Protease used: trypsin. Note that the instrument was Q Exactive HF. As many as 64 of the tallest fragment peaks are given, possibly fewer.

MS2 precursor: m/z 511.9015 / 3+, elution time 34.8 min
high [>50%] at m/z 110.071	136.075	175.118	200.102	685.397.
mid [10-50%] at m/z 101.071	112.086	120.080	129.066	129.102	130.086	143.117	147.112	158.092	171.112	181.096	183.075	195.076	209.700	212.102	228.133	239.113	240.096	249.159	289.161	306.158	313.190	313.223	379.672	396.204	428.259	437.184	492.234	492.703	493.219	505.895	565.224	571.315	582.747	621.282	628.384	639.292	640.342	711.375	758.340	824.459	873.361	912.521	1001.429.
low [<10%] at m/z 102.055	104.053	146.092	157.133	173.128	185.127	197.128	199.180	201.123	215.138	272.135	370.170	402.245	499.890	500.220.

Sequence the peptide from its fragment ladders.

Precursor neutral mass is 1532.683 Da (m/z 511.9015, charge state 3+).

The y ladder begins at 19.018 (water plus a proton) and is read from the C-terminus:
y1 175.118: +156.100 = R
y2 306.158: +131.040 = M
y3 492.234: +186.076 = W
y4 621.282: +129.048 = E
y5 758.340: +137.058 = H
y6 873.361: +115.021 = D
y7 1001.429: +128.068 = Q
Whole peptide (MH+) minus the last y ion: 532.26 = a gap of unknown composition

So far the sequence reads <gap 532.26>QDHEWMR, with masses in place of the unread parts.

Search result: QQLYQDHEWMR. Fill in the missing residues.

QQLY weighs 532.265, for the gap of 532.26.
The peptide's calculated mass is 1532.683 Da.

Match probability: 99%
Peak labels: y1 at 175.118, y2 at 306.158, y3 at 492.234, y4 at 621.282, y5 at 758.340, y5 2+ at 379.672, y6 at 873.361, y6 2+ at 437.184, y7 at 1001.429, y8 2+ at 582.747, y9 2+ at 639.292, y1-NH3 at 158.092, y7-NH3 2+ at 492.703, b2-H2O at 239.113, b2-NH3 at 240.096, a1 at 101.071, p-H2O 3+ at 505.895, imm E at 102.055, imm M at 104.053, imm H at 110.071, imm R-NH3 at 112.086, imm Y at 136.075